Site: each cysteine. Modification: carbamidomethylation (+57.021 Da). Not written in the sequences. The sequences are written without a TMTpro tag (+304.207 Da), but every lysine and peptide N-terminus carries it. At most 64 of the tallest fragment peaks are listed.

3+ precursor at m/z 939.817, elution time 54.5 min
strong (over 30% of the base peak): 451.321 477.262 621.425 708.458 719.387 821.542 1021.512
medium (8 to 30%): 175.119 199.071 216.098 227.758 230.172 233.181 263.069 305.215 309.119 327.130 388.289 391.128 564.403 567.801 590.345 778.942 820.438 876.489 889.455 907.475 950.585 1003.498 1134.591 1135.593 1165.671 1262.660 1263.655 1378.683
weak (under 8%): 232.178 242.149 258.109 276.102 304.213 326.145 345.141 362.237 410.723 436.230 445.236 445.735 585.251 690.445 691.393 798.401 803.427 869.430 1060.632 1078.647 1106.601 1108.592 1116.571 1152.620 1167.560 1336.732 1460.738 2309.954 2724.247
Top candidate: GDLETSNLQDM[+15.9949]QSQEISGLK
Posterior probability: 99%
Competing matches: nothing close
Mods: oxidation on M11; Molecular formula: C105[13C]14H199N27[15N]4O44S; Theoretical neutral mass: 2816.4359 Da; Bonds covered: 17 of 19; Protein's organism: Homo sapiens; Order not fixed by the main ion series: D10-Q12
Fragment assignments:
ion	m/z
y1+	451.321
y2+	564.403
y3+	621.425
y4+	708.458
y5+	821.542
y6+	950.585
y7+	1078.647
y8+	1165.671
b1+	362.237
b2+	477.262
b3+	590.345
b4+	719.387
b5+	820.438
b6+	907.475
b7+	1021.512
b8+	1134.591
b9+	1262.660
y4-H2O+	690.445
y7-H2O+	1060.632
b6-H2O+	889.455
b7-H2O+	1003.498
b8-H2O+	1116.571
a4+	691.393
a8+	1106.601
QS internal	216.098
LQ internal	242.149
QE internal	258.109
DM[+15.9949] internal	263.069
M[+15.9949]Q internal	276.102
SQE-H2O internal	327.130
SQE internal	345.141
QDM[+15.9949] internal	391.128
intact tag	305.215
b8+ M+1	1135.593
b9+ M+1	1263.655

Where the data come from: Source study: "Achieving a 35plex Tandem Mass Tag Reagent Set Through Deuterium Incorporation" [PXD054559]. Sample origin: Homo sapiens. Sample details: material: cells. Proteolysis was carried out with trypsin. Fragmentation = HCD.